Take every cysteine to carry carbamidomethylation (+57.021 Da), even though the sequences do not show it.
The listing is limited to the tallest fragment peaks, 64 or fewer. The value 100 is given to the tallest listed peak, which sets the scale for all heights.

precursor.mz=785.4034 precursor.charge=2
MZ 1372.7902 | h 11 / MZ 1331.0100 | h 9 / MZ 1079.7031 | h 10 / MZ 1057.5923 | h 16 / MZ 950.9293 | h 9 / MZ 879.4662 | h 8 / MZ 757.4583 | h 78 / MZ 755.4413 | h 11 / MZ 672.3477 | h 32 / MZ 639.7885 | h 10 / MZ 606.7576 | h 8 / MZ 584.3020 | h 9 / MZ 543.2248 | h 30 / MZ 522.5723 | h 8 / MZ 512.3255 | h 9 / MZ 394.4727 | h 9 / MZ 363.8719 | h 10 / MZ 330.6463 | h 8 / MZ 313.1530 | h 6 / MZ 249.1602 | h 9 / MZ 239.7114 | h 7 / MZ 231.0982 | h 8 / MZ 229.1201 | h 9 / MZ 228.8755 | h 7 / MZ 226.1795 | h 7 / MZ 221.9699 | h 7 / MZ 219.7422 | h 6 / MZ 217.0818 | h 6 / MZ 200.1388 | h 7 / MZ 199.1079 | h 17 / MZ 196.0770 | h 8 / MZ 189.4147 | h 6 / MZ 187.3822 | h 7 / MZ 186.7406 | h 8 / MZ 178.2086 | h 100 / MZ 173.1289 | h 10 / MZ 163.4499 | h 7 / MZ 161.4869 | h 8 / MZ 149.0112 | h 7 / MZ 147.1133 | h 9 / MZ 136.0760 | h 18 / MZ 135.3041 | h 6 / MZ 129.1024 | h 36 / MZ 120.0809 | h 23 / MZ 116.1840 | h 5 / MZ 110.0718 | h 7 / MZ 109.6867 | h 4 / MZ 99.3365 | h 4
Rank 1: unidentified

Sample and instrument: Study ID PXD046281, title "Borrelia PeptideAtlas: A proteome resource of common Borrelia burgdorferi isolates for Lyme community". In terms of species, the sample is from Borreliella burgdorferi. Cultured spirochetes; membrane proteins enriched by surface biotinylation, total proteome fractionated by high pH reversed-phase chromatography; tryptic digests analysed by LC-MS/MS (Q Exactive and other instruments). Conditions of this sample: run type: fraction series; strain: B31-5A4; extract: total proteome, high pH reversed-phase fractionation; fraction: fraction 10.